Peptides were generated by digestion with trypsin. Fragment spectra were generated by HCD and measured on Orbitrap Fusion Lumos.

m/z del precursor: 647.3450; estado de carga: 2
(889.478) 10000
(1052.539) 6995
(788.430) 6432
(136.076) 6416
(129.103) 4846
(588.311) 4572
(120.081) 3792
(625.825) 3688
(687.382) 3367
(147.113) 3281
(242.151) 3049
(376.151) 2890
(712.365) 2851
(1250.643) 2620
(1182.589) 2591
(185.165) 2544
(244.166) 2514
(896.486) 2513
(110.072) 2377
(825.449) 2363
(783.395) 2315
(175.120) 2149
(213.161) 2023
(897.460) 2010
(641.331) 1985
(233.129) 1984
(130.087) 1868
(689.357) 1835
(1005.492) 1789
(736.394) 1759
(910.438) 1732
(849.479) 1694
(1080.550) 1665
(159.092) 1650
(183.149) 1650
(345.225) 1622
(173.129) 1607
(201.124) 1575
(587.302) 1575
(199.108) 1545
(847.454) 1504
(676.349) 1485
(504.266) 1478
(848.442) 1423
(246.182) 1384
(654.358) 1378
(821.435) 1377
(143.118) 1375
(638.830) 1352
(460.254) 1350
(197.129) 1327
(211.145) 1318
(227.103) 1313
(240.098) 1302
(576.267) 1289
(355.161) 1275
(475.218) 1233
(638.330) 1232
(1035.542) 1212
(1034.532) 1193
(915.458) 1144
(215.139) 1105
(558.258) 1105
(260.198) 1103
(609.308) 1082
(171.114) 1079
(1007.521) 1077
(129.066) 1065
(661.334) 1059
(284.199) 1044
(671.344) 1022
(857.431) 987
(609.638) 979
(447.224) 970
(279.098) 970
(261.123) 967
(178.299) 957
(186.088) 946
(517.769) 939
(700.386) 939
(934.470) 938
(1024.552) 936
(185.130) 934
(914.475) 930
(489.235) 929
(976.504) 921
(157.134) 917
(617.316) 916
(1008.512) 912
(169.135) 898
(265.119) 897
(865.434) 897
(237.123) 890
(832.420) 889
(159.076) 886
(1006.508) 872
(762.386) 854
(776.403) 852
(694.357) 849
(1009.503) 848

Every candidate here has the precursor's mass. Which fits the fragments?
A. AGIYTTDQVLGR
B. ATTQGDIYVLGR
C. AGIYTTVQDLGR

C
Matches (b and y ions) = 8 for A, 2 for B and 10 for C.

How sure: 0.99
Annotated peaks:
  129.066 b2
  136.076 Y immonium
  175.120 y1
  242.151 b3
  345.225 y3
  460.254 y4
  517.769 y9-H2O++
  588.311 y5
  638.830 p-NH3++
  687.382 y6
  788.430 y7
  889.478 y8
  1034.532 y9-H2O
  1035.542 y9-H2O isotope
  1052.539 y9